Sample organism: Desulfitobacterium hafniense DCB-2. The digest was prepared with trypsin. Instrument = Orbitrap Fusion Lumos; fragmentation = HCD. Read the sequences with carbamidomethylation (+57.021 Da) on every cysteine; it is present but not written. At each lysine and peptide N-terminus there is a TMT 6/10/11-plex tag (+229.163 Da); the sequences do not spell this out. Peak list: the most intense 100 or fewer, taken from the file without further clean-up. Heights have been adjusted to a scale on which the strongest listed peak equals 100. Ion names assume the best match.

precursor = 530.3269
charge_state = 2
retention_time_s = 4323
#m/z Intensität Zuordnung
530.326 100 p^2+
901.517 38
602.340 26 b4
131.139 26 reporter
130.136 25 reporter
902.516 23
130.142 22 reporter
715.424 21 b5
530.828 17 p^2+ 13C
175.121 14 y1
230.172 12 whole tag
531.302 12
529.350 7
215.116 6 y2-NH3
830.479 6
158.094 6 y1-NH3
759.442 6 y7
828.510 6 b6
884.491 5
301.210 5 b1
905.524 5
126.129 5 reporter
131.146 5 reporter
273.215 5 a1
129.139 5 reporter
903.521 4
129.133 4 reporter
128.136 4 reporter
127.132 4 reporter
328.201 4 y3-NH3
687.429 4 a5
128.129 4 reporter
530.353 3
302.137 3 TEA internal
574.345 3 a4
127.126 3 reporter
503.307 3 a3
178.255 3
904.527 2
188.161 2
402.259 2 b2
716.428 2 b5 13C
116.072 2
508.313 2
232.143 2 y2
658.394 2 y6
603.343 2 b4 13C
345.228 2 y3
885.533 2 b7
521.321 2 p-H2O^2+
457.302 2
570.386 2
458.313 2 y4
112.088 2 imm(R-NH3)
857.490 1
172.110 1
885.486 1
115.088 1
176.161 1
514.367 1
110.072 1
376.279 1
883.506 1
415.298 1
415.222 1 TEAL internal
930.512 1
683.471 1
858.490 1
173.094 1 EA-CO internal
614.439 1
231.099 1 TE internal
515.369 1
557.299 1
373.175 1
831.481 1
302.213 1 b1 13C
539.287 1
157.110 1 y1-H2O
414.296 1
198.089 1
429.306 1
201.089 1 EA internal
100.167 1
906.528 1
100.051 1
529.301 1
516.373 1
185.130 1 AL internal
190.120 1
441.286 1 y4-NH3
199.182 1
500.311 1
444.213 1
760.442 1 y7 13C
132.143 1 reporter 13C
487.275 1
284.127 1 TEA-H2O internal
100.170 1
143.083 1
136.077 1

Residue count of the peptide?
Peptide length = 8 residues.

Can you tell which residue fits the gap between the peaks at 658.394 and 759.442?
The residue mass of threonine (T) is 101.048, which matches the gap of 101.048.

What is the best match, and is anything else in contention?
ATEALLGR (confidence 99%)

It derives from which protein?
Dihydropteroate synthase DHPS (Dhaf_0722, B8FW00), residues 240 to 247; the same sequence is also encoded elsewhere (other genes: 1).

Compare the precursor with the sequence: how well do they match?
The theoretical value, m/z 530.3216, yields a relative error of +9.9 ppm.

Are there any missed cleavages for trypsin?
No, none.

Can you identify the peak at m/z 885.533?
The peak at m/z 885.533 is b7: the first 7 residues (ATEALLG), charge 1+.